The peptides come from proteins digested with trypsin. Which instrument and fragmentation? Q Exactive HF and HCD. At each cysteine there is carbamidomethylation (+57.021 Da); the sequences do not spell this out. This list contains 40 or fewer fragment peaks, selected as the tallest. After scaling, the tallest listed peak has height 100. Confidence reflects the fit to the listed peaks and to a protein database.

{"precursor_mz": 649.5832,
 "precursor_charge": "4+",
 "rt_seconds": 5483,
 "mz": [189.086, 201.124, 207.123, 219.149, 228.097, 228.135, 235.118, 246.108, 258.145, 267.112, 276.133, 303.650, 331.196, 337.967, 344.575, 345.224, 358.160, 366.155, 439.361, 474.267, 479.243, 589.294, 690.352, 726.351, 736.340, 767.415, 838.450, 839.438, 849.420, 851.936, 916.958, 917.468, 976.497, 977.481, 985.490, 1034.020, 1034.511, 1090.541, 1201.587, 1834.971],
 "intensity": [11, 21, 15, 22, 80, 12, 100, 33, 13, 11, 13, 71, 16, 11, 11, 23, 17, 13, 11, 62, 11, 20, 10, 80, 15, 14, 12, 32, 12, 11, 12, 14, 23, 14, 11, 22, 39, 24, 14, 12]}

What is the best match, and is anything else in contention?
AVSTGLPHMIQELQNHIHDEGLR
P(correct): 99%
Alternative assignments: none close

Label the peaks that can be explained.
* 345.224 = y3
* 474.267 = y4
* 589.294 = y5
* 726.351 = y6
* 839.438 = y7
* 976.497 = y8
* 1090.541 = y9
* 916.958 = y15(2+)
* 985.490 = y16(2+)
* 1034.020 = y17(2+)
* 258.145 = b3
* 228.097 = internal STG-18
* 246.108 = internal STG
* 479.243 = internal LPHM
* 736.340 = internal PHMIQE

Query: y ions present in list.
y3, y4, y5, y6, y7, y8, y9, y15, y16 and y17.

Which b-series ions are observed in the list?
b3.